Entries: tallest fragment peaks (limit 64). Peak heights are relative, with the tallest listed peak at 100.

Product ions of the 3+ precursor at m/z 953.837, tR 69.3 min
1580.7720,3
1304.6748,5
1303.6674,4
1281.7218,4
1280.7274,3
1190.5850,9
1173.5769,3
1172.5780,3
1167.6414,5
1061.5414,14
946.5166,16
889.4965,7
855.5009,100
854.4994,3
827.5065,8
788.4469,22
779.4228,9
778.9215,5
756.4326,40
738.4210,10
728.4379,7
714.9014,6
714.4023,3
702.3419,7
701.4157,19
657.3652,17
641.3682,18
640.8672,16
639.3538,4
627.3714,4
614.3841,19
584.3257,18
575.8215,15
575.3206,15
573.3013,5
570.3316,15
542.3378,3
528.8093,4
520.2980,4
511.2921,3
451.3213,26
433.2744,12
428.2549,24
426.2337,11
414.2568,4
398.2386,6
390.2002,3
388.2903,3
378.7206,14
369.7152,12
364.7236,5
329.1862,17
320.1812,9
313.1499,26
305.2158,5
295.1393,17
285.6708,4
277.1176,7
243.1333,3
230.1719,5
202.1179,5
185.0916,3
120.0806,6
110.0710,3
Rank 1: (+304.21)-QHSVVPSQIFELEDGTSSYK(+304.21) (confidence 99%)
Modified residues: a TMTpro tag on the N-terminus and a TMTpro tag on K20
Theoretical neutral mass: 2858.4947 Da
Bond coverage: 18 of 19
Protein: Heterogeneous nuclear ribonucleoprotein L-like (HNRNPLL, Q8WVV9)
Residues: 409-428
Taxon: Homo sapiens
Neutral mass: 2858.489 Da
Peak labels: 110.07: imm H | 120.08: imm F | 185.09: int PS | 243.13: int EL | 277.12: int FE | 285.67: b2^2+ | 295.14: int PSQ-18 | 305.22: whole tag | 313.15: int PSQ | 320.18: b3-18^2+ | 329.19: b3^2+ | 369.72: b4-18^2+ | 378.72: b4^2+ | 390.20: int IFE | 426.23: int PSQI | 428.25: b5^2+ | 433.27: b1 | 451.32: y1 | 511.29: b7-18^2+ | 520.30: b7^2+ | 542.34: a2 | 570.33: b2 | 573.30: int PSQIF | 575.32: b8-18^2+ | 575.82: b8-18^2+ isotope | 584.33: b8^2+ | 614.38: y2 | 639.35: b3-18 | 640.87: b9^2+ | 641.37: b9^2+ isotope | 657.37: b3 | 701.42: y3 | 702.34: int PSQIFE | 714.40: b10^2+ | 714.90: b10^2+ isotope | 728.44: a4 | 738.42: b4-18 | 756.43: b4 | 778.92: b11^2+ | 779.42: b11^2+ isotope | 788.45: y4 | 827.51: a5 | 855.50: b5 | 889.50: y5 | 946.52: y6 | 1061.54: y7 | 1167.64: b8 | 1172.58: y8-18 | 1173.58: y8-18 isotope | 1190.59: y8 | 1280.73: b9 | 1281.72: b9 isotope | 1303.67: y9 | 1304.67: y9 isotope

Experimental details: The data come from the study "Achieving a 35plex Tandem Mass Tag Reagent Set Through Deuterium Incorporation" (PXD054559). The sample derives from Homo sapiens. Proteins were proteolysed with trypsin. Fragment ions were generated by HCD.